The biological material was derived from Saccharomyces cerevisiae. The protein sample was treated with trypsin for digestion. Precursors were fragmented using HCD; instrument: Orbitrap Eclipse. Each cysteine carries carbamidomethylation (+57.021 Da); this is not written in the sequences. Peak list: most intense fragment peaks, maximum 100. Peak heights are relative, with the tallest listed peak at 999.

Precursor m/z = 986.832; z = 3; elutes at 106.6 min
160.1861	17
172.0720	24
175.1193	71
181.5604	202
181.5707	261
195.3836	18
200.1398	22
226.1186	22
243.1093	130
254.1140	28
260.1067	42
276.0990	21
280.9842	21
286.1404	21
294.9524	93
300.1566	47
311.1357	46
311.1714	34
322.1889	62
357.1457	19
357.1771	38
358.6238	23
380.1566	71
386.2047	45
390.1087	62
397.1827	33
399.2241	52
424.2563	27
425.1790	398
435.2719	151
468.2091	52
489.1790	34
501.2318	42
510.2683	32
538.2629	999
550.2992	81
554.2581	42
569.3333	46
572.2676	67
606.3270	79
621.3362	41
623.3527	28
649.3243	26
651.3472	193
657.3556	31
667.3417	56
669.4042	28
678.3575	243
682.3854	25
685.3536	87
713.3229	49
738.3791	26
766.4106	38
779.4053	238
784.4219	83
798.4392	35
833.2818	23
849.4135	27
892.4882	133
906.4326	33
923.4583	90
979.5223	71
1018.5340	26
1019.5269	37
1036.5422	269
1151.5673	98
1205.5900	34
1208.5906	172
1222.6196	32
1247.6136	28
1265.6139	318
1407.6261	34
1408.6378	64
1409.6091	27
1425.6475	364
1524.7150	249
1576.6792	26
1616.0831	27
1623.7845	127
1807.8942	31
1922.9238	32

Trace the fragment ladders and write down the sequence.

The neutral mass of the precursor (m/z 986.832, 3+) is 2957.474 Da.

y series (read from the C-terminus; start 19.018, water plus a proton):
y1 175.1193: +156.1015 = R
y2 322.1889: +147.0696 = F
y3 435.2719: +113.0830 = L/I
y4 550.2992: +115.0273 = D
y5 621.3362: +71.0370 = A
y6 678.3575: +57.0213 = G
y7 779.4053: +101.0478 = T
y8 892.4882: +113.0829 = L/I
y9 979.5223: +87.0341 = S
y? 1208.5906: +229.0683 = a gap consistent with D + N
y? 1265.6139: +57.0233 = G
y? 1425.6475: +160.0336 = C(+57.02)
y? 1524.7150: +99.0675 = V
y? 1623.7845: +99.0695 = V
Final y -> MH+: 1334.70 = a gap that this step does not resolve

b series, read from the N-terminus, starting from a proton (1.007):
b? 254.1140: +253.1067 = a gap that this step does not resolve
b? 311.1357: +57.0217 = G
b? 425.1790: +114.0433 = N
b? 538.2629: +113.0839 = L/I
b? 651.3472: +113.0843 = L/I
b? 738.3791: +87.0319 = S
b? 923.4583: +185.0792 = a gap consistent with A + N, or G + Q
b? 1036.5422: +113.0839 = L/I
b? 1151.5673: +115.0251 = D
b? 1807.8942: +656.3269 = a gap that this step does not resolve
b? 1922.9238: +115.0296 = D

The complement of y 1623.7845 lies 184.14 from b 1151.5673: a gap consistent with A + L/I
The complement of y 1208.5906 lies 57.00 from b 1807.8942: G
The complement of y 979.5223 lies 57.04 from b 1922.9238: G

Result: {253.1067}GNLLS{185.0792}LD{184.14}VVCGGDGSLTGADLFR, incomplete where a mass is shown. Any L could be I.

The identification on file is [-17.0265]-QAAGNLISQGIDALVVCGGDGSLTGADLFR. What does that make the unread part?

[-17.0265]-QAA accounts for the 253.1067 gap (calc. 253.106).
QG accounts for the 185.0792 gap (calc. 185.080).
AL accounts for the 184.14 gap (calc. 184.121).
Whole peptide: calculated 2957.455 Da, measured 2957.474.

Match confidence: almost certain, 99%
What each peak is:
  175.1193 y1
  322.1889 y2
  435.2719 y3
  550.2992 y4
  621.3362 y5
  311.1714 y5(2+)
  678.3575 y6
  779.4053 y7
  892.4882 y8
  979.5223 y9
  1208.5906 y12
  1265.6139 y13
  1425.6475 y14
  713.3229 y14(2+)
  1524.7150 y15
  1623.7845 y16
  254.1140 b3
  311.1357 b4
  425.1790 b5
  538.2629 b6
  651.3472 b7
  738.3791 b8
  923.4583 b10
  1036.5422 b11
  1151.5673 b12
  1807.8942 b19
  1922.9238 b20
  1247.6136 y13-H2O
  1407.6261 y14-H2O
  849.4135 b9-NH3
  906.4326 b10-NH3
  1018.5340 b11-H2O
  1205.5900 b13-NH3
  226.1186 a3
  397.1827 a5
  510.2683 a6
  623.3527 a7
  172.0720 int GN
  243.1093 int AGN
  260.1067 int VC
  286.1404 int GID
  300.1566 int IDA
  357.1771 int GIDA
  386.2047 int ISQG
  390.1087 int CGGD
  399.2241 int DALV